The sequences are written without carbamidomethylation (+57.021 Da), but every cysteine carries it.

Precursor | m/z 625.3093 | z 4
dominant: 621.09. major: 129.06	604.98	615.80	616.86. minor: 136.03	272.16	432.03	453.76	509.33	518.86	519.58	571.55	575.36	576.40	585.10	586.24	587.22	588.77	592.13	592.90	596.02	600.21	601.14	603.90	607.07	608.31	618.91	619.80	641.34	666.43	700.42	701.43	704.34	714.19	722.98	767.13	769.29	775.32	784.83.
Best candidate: QAHM[Oxidation]MSSHQLTPVQHQQLQPR (0.50); else QAHMM[Oxidation]SSHQLTPVQHQQLQPR (0.45)
Localization is not certain.
Neutral mass: 2497.208 Da
Assignments (first sequence):
ion	m/z
y_2	272.16
y_5	641.34
y_6	769.29
y_7 2+	453.76
y_10 2+	615.80
y_11 2+	666.43
y_12 2+	722.98
b_10-H2O 2+	575.36
precursor-H2O 4+	621.09

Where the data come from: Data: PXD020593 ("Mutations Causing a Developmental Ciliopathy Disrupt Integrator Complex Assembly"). The study's record names Drosophila melanogaster and Homo sapiens. Experimental condition: strain: S2. Cleavage enzyme: trypsin. The spectra were recorded on Orbitrap Fusion. Expect fragment mass errors of up to 0.5 m/z.